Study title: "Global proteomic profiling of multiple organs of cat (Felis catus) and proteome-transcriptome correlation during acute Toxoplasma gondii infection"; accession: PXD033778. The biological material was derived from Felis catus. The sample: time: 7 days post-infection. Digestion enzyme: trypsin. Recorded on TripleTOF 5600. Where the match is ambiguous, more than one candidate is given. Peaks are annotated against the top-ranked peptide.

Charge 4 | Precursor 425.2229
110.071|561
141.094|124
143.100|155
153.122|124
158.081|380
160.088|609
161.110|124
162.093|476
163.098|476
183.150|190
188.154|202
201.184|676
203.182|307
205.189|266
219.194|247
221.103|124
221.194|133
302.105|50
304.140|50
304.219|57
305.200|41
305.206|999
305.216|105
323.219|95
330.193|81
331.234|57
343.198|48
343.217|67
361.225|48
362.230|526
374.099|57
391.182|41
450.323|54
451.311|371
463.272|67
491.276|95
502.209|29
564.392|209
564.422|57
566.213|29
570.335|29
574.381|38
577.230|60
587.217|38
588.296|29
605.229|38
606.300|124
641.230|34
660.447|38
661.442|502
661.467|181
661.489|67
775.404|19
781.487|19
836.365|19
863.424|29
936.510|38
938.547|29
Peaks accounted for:
mz,ion
451.311,y1
564.392,y2
661.467,y3
331.234,y3 2+
362.230,b1
491.276,b2
606.300,b3
781.487,y4-NH3
588.296,b3-H2O
836.365,b5-CH4SO
463.272,a2
110.071,H immonium
Candidate: (itraq8)-GEDM(ox)M(ox)HPLK(itraq8)
How sure: confident
Modifications: an iTRAQ 8-plex tag on the N-terminus, oxidation on M4, oxidation on M5 and an iTRAQ 8-plex tag on K9
Calculated monoisotopic mass: 1696.8738 Da
Error: -6.6 ppm
Explained intensity: 23%
Source protein: DnaJ heat shock protein family (Hsp40) member A2 (DNAJA2, A0ABI7W6J3)
Observed mass: 1696.862 Da
Residues the ladder does not order: M4-H6